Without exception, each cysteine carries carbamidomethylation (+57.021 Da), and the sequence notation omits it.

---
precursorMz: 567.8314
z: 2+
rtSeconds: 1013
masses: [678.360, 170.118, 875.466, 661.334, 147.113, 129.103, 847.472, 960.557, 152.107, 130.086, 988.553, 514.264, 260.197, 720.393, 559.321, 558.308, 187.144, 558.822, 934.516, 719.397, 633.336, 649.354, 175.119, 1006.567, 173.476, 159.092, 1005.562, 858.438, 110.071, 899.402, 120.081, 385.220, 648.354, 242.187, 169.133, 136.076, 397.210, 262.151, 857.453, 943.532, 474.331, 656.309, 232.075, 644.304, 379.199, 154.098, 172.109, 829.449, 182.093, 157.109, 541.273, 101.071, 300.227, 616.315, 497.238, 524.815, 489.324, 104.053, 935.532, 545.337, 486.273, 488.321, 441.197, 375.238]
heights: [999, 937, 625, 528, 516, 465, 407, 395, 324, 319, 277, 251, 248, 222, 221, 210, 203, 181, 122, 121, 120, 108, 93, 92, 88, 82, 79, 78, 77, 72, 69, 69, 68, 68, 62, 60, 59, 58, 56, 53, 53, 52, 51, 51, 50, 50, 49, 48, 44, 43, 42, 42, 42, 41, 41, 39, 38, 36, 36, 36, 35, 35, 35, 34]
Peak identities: y1 (147.113); y2 (260.197); y3 (474.331); b3 (385.220); b4 (514.264); b5 (661.334); b6 (875.466); b7 (988.553); y1-H2O (129.103); y1-NH3 (130.086); y2-H2O (242.187); b4-NH3 (497.238); b5-NH3 (644.304); b6-H2O (857.453); b6-NH3 (858.438); a5 (633.336); a6 (847.472); a7 (960.557); precursor-H2O^2 (558.822); precursor-NH3^2 (559.321); immonium F (120.081)
Top hit: RVEEFK(+86.04)LK
Reliability: very likely
Error: +3.3 ppm | Matched intensity: 50% | Precursor neutral mass: 1133.648 Da | Residues the ladder does not order: R1-E3

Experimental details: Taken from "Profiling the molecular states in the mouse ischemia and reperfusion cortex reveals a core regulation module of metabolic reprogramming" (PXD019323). Material from Mus musculus was analysed. enzyme=trypsin. Fragment spectra were generated by HCD and measured on Q Exactive Plus.